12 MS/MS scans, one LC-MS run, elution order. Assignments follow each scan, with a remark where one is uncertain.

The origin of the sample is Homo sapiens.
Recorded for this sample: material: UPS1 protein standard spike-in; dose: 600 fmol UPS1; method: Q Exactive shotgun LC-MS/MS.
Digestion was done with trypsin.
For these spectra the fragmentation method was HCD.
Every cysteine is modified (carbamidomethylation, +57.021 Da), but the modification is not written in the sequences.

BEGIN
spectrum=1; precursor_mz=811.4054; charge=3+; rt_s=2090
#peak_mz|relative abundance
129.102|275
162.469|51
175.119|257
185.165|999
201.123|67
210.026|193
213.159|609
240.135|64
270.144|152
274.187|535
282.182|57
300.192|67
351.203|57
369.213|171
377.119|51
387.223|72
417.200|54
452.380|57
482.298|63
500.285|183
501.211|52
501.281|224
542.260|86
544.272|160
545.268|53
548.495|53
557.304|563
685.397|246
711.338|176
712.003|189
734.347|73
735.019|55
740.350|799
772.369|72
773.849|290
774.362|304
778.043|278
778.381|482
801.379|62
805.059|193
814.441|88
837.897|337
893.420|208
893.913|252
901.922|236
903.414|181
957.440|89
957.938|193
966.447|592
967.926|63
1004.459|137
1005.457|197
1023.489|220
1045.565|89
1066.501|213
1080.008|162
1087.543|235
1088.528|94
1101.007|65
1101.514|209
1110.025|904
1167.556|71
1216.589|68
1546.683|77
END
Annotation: 175.119 = y1 +R, 274.187 = y2 +V, 500.285 = y4 +PE, 557.304 = y5 +G, 685.397 = y6 +K, 814.441 = y7 +E, 1087.543 = y10 +GSE, 544.272 = y10++, 1216.589 = y11 +E, 1546.683 = y14 +SNE, 773.849 = y14++, 837.897 = y15++ +K, 901.922 = y16++ +Q, 1066.501 = y19++ +SIE, 711.338 = y19+++, 1110.025 = y20++ +S, 740.350 = y20+++, 778.043 = y21+++ +L, 213.159 = b2 +VL, 300.192 = b3 +S, 387.223 = b4 +S, 893.420 = y16-NH3++, 1101.514 = y20-NH3++, 282.182 = b3-H2O, 369.213 = b4-H2O, 482.298 = b5-H2O, 185.165 = a2, 805.059 = precursor-H2O+++, 201.123 = int(LS), 417.200 = int(SSIE), 778.381 = y21+++ iso1, 893.913 = y16-NH3++ iso1
Call: VLSSIEQKSNEEGSEEKGPEVR with an M+1 precursor
How sure: 90%
Explained intensity: 68%

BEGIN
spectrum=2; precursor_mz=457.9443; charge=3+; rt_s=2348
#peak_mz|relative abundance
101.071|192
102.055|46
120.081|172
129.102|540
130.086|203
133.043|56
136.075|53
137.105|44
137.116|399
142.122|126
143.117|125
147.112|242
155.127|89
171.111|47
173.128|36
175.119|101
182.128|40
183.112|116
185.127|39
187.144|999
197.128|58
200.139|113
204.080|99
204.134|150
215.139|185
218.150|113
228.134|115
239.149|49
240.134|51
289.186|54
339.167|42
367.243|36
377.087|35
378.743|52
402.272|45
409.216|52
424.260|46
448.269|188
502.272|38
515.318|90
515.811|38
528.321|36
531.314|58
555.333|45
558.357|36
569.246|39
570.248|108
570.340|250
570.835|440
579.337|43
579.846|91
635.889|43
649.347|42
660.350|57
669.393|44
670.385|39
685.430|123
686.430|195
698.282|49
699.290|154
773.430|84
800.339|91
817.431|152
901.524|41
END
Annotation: 147.112 = y1 +K, 218.150 = y2 +A, 289.186 = y3 +A, 402.272 = y4 +I, 531.314 = y5 +E, 660.350 = y6 +E, 773.430 = y7 +I, 901.524 = y8 +K, 515.318 = y9++ +K, 579.337 = y10++ +Q, 635.889 = y11++ +L, 424.260 = y11+++, 215.139 = b2 +TL, 129.102 = y1-H2O, 130.086 = y1-NH3, 200.139 = y2-H2O, 570.340 = y10-H2O++, 570.835 = y10-NH3++, 197.128 = b2-H2O, 187.144 = a2, 101.071 = Imm-Q, 102.055 = Imm-E
Call: TLQKKIEEIAAK
How sure: 99%
Mass error: -1.6 ppm
Explained intensity: 52%

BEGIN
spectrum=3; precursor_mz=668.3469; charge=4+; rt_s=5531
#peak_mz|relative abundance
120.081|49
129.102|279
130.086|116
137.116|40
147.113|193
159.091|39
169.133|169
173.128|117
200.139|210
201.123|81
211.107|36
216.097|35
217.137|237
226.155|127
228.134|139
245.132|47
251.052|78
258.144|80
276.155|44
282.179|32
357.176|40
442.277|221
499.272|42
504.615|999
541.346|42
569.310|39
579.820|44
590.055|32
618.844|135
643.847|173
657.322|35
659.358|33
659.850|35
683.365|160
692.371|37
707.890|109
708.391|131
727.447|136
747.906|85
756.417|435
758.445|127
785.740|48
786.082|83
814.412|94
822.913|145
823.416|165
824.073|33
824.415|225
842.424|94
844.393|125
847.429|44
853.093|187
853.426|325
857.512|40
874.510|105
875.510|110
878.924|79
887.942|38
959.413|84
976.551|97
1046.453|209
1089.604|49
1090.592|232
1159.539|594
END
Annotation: 147.113 = y1 +K, 276.155 = y2 +E, 758.445 = y6, 857.512 = y7 +V, 643.847 = y10++ +ENW, 707.890 = y11++ +K, 756.417 = y12++ +P, 504.615 = y12+++, 785.740 = y19+++, 824.073 = y20+++ +D, 853.093 = y21+++ +S, 201.123 = b2 +LS, 1159.539 = b10, 129.102 = y1-H2O, 130.086 = y1-NH3, 258.144 = y2-H2O, 747.906 = y12-NH3++, 173.128 = a2, 200.139 = int(VQ-CO), 226.155 = int(PK), 228.134 = int(VQ), 159.091 = Imm-W, 708.391 = y11++ iso1, 853.426 = y21+++ iso1
Call: LSDGRELCLDPKENWVQRVVEK
How sure: 90%
Mass error: -0.4 ppm
Explained intensity: 56%

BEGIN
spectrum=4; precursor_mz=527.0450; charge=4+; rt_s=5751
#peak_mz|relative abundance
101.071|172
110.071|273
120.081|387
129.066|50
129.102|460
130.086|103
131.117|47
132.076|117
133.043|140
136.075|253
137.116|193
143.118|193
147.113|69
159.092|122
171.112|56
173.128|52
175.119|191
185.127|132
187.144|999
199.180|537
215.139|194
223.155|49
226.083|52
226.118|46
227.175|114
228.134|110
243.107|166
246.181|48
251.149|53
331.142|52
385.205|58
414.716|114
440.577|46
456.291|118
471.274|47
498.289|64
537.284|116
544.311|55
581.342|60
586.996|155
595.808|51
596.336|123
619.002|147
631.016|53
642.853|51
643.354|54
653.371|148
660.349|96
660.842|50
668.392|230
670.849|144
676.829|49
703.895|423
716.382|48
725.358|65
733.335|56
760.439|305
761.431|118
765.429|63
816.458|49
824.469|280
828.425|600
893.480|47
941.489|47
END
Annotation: 175.119 = y1 +R, 456.291 = y4 +PAL, 471.274 = y8++, 653.371 = y11++ +NHI, 703.895 = y12++ +T, 760.439 = y13++ +L, 824.469 = y14++ +Q, 215.139 = b2 +TL, 440.577 = b11+++, 187.144 = a2, 101.071 = Imm-Q, 110.071 = Imm-H
Call: TLNQQLTNHIRESLPALR with an M+1 precursor
How sure: 75%
Close rivals: TLN[Deamidated]QQLTNHIRESLPALR (10%)

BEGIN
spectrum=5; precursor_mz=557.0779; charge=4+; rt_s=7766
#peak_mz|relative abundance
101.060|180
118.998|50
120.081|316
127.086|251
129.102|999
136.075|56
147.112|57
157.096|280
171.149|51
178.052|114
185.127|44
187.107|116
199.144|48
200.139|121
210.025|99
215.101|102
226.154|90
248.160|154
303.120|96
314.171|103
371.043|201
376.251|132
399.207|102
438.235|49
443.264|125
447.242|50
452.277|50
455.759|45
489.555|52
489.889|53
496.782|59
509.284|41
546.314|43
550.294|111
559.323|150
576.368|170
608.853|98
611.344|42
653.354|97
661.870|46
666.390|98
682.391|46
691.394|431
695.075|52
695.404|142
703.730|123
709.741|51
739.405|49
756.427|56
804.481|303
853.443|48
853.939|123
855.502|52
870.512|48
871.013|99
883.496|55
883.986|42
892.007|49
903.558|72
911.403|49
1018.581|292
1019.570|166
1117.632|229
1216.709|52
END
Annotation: 147.112 = y1 +K, 248.160 = y2 +T, 376.251 = y3 +K, 576.368 = y5 +SI, 691.394 = y6 +D, 804.481 = y7 +L, 903.558 = y8 +V, 452.277 = y8++, 1018.581 = y9 +D, 1117.632 = y10 +V, 559.323 = y10++, 1216.709 = y11 +V, 608.853 = y11++, 870.512 = y16++, 695.075 = y20+++, 661.870 = b13++, 129.102 = y1-H2O, 443.264 = y8-H2O++, 496.782 = b10-NH3++, 546.314 = b11-NH3++, 653.354 = b13-NH3++, 314.171 = int(VVD), 871.013 = y16++ iso1
Call: [Carbamyl]-VGSAKPGLQKVVDVLDSIKTK
How sure: 95%
Mass error: +1.5 ppm
Explained intensity: 50%

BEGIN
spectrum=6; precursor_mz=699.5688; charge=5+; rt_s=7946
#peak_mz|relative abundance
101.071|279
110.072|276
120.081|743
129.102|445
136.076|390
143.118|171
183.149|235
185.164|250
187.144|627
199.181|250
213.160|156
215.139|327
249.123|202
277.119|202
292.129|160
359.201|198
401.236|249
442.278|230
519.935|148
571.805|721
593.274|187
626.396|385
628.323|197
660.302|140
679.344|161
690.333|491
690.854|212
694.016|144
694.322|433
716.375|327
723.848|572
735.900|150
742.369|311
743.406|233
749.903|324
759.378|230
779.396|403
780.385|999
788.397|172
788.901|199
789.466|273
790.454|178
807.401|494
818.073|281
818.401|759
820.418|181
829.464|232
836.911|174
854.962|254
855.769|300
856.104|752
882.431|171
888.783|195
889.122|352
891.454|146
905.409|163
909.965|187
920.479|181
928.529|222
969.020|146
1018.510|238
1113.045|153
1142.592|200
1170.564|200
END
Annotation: 442.278 = y4, 626.396 = y6 +AL, 789.466 = y7 +Y, 1142.592 = y10 +ESH, 571.805 = y10++, 1018.510 = y16++, 679.344 = y16+++, 780.385 = y19+++ +DST, 818.073 = y20+++ +I, 855.769 = y21+++ +L, 888.783 = y22+++ +V, 215.139 = b2 +TL, 716.375 = b6, 829.464 = b7 +I, 928.529 = b8 +V, 187.144 = a2, 101.071 = Imm-Q, 110.072 = Imm-H, 136.076 = Imm-Y, 818.401 = y20+++ iso1, 856.104 = y21+++ iso1, 889.122 = y22+++ iso1
Call: TLVKNCIVLIDSTPYRQWYESHYALPLGR with an M+1 precursor
How sure: 90%
Explained intensity: 45%

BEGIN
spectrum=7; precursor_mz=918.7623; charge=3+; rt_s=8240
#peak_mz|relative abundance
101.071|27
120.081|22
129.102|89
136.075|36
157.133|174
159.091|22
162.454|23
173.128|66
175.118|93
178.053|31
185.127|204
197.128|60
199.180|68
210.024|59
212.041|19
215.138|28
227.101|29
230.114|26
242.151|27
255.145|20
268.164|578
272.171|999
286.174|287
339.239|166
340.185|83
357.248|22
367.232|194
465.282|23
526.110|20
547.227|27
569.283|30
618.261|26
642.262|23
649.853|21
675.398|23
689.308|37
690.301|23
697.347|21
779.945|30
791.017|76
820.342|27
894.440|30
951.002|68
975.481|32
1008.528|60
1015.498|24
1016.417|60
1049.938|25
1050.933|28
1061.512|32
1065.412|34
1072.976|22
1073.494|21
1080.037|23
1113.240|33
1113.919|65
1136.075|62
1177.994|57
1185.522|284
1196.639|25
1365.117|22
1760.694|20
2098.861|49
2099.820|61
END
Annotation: 175.118 = y1 +R, 272.171 = y2 +P, 547.227 = y4 +CD, 618.261 = y5 +A, 689.308 = y6 +A, 820.342 = y7 +M, 1065.412 = y9 +NM, 690.301 = y12++ +DAK, 1185.522 = y20++, 185.127 = b2 +AL, 286.174 = b3 +T, 255.145 = y2-NH3, 268.164 = b3-H2O, 367.232 = b4-H2O, 157.133 = a2, 197.128 = int(VP), 215.138 = int(LT), 227.101 = int(PE), 230.114 = int(TQ), 340.185 = int(PEL), 697.347 = int(PELTQQ), 101.071 = Imm-Q, 120.081 = Imm-F
Call: ALTVPELTQQM[Oxidation]FDAKNMMAACDPR
How sure: 55%
Close rivals: ALTVPELTQQMFDSKNMMAACDPR (25%); ALTVPELTQQMFDAKNM[Oxidation]MAACDPR (5%)

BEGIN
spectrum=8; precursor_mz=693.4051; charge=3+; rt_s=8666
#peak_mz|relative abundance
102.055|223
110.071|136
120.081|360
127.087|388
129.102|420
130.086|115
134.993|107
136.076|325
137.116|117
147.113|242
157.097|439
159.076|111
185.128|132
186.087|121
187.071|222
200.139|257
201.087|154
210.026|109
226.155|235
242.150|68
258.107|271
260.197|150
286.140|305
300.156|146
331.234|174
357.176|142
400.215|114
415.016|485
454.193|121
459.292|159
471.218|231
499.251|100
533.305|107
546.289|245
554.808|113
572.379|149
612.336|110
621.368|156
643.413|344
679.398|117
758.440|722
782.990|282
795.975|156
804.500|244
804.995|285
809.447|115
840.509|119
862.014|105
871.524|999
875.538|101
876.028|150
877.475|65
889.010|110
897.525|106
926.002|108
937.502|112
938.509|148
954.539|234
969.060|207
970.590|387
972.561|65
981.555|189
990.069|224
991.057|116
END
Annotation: 147.113 = y1 +K, 260.197 = y2 +I, 331.234 = y3 +A, 459.292 = y4 +Q, 572.379 = y5 +L, 643.413 = y6 +A, 758.440 = y7 +D, 871.524 = y8 +L, 970.590 = y9 +V, 804.500 = y14++, 990.069 = y18++, 157.097 = b2 +VG, 286.140 = b3 +E, 357.176 = b4 +A, 471.218 = b5 +N, 809.447 = b8 +PKL, 937.502 = b9 +Q, 554.808 = b10++ +K[Carbamyl], 130.086 = y1-NH3, 795.975 = y14-NH3++, 981.555 = y18-NH3++, 454.193 = b5-NH3, 129.102 = a2, 159.076 = int(GE-CO), 185.128 = int(AL), 186.087 = int(AN), 187.071 = int(GE), 201.087 = int(EA), 226.155 = int(PK), 242.150 = int(LQ), 258.107 = int(GEA), 300.156 = int(LDA), 102.055 = Imm-E, 804.995 = y14++ iso1
Call: VGEANPKLQK[Carbamyl]VLDALQAIK
How sure: 99%
Mass error: +1.9 ppm
Explained intensity: 61%

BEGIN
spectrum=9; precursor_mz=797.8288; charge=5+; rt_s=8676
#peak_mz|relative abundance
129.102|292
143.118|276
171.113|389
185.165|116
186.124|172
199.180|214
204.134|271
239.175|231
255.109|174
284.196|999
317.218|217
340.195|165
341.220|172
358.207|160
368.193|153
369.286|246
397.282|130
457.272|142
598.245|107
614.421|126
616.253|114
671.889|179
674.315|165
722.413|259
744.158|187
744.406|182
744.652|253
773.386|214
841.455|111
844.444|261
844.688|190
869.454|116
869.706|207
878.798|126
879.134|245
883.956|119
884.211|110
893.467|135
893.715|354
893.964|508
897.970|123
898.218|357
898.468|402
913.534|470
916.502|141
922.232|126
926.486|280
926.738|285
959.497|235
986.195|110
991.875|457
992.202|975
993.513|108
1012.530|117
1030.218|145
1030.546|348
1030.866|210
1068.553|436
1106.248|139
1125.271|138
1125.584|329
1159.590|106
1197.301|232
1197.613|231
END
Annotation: 204.134 = y2 +GK, 317.218 = y3 +L, 614.421 = y6 +ALI, 913.534 = y9 +PSD, 457.272 = y9++, 671.889 = y13++, 722.413 = y14++ +T, 916.502 = y25+++, 991.875 = y27+++ +PE, 1030.218 = y28+++ +D, 1068.553 = y29+++ +D, 1106.248 = y30+++ +L, 171.113 = b2 +IG, 284.196 = b3 +I, 397.282 = b4 +I, 1012.530 = b11, 129.102 = y1-H2O, 186.124 = y2-H2O, 1030.546 = y19-H2O++, 143.118 = a2, 369.286 = a4, 341.220 = int(GIIG), 992.202 = y27+++ iso1
Call: IGIIGGTGLDDPEILEGRTEKYVDTPFGKPSDALILGK
How sure: 90%
Mass error: -0.5 ppm
Explained intensity: 46%

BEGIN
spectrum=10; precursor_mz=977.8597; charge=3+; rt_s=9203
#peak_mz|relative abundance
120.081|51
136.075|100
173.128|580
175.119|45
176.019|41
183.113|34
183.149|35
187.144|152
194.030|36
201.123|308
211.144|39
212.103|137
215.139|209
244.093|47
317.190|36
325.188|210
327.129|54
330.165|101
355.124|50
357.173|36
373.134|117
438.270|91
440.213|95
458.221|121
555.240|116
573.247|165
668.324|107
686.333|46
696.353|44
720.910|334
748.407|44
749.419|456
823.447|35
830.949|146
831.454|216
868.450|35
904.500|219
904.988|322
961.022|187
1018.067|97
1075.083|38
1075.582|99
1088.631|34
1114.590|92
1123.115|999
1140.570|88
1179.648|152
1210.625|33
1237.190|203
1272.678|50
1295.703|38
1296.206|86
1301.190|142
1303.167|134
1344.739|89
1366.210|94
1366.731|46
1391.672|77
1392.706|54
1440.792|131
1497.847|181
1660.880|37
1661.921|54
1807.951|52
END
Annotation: 175.119 = y1 +R, 317.190 = y3 +AA, 1088.631 = y11, 1440.792 = y15, 720.910 = y15++, 1497.847 = y16 +G, 749.419 = y16++, 1660.880 = y17 +Y, 830.949 = y17++, 1807.951 = y18 +F, 904.500 = y18++, 961.022 = y19++ +L, 1123.115 = y22++ +PNL, 1179.648 = y23++ +L, 1237.190 = y24++ +D, 1272.678 = y25++ +A, 1301.190 = y26++ +G, 201.123 = b2 +SL, 330.165 = b3 +E, 458.221 = b5 +GA, 573.247 = b6 +D, 686.333 = b7 +L, 1114.590 = y22-NH3++, 183.113 = b2-H2O, 440.213 = b5-H2O, 555.240 = b6-H2O, 668.324 = b7-H2O, 173.128 = a2, 183.149 = int(LP-CO), 187.144 = int(TI-CO), 211.144 = int(LP), 212.103 = int(PN), 215.139 = int(TI), 244.093 = int(GAD), 325.188 = int(LPN), 357.173 = int(GADL), 373.134 = int(EGAD), 438.270 = int(LPNL), 120.081 = Imm-F, 136.075 = Imm-Y, 831.454 = y17++ iso1
Call: SLEGADLPNLLFYGPPGTGKTSTILAAAR with an M+1 precursor
How sure: 90%
Explained intensity: 80%

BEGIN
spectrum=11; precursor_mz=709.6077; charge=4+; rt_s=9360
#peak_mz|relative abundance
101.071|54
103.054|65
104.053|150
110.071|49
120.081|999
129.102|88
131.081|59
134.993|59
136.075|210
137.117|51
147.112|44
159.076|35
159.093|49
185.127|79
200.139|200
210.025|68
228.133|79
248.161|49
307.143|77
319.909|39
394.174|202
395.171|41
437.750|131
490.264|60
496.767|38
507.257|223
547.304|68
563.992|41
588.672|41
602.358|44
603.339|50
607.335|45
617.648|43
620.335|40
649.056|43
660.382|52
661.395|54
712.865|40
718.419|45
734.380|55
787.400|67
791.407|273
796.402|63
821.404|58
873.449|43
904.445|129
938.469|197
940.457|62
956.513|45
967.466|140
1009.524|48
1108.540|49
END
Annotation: 147.112 = y1 +K, 307.143 = y2 +C, 394.174 = y3 +S, 507.257 = y4 +L, 620.335 = y5 +I, 734.380 = y6 +N, 791.407 = y7 +G, 938.469 = y8 +F, 1009.524 = y9 +A, 228.133 = b2 +NL, 796.402 = b14++, 129.102 = y1-H2O, 787.400 = b14-H2O++, 904.445 = b16-H2O++, 940.457 = b17-NH3++, 200.139 = a2, 131.081 = int(SA-CO), 159.076 = int(SA), 185.127 = int(AL), 120.081 = Imm-F, 136.075 = Imm-Y
Call: NLDKSIDNKALYDTFSAFGNILSCK with an M+1 precursor
How sure: 90%
Explained intensity: 64%

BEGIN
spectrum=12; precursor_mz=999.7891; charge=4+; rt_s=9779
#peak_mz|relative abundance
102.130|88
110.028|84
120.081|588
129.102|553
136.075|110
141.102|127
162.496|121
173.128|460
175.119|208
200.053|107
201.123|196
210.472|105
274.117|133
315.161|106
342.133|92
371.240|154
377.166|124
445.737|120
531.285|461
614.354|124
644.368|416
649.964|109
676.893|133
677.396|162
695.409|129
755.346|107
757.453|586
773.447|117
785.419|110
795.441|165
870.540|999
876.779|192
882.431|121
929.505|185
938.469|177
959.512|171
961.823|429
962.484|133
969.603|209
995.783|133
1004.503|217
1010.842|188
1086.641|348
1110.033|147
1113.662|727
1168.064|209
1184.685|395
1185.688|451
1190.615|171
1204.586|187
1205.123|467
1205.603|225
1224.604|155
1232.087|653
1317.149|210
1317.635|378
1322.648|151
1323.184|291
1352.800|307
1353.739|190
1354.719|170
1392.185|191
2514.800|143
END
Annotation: 175.119 = y1 +R, 531.285 = y4 +ENL, 644.368 = y5 +L, 757.453 = y6 +L, 870.540 = y7 +I, 969.603 = y8 +V, 1113.662 = y10 +GS, 1184.685 = y11 +A, 1352.800 = y13 +PA, 676.893 = y13++, 201.123 = b2 +SL, 614.354 = b6, 1086.641 = b10, 1322.648 = b24++, 961.823 = b27+++ +PAA, 695.409 = b7-H2O, 173.128 = a2, 120.081 = Imm-F, 677.396 = y13++ iso1, 1185.688 = y11 iso1
Call: SLLGKDVLFLKDCVGPEVEKACANPAAGSVILLENLR
How sure: 90%
Mass error: +1.2 ppm
Explained intensity: 49%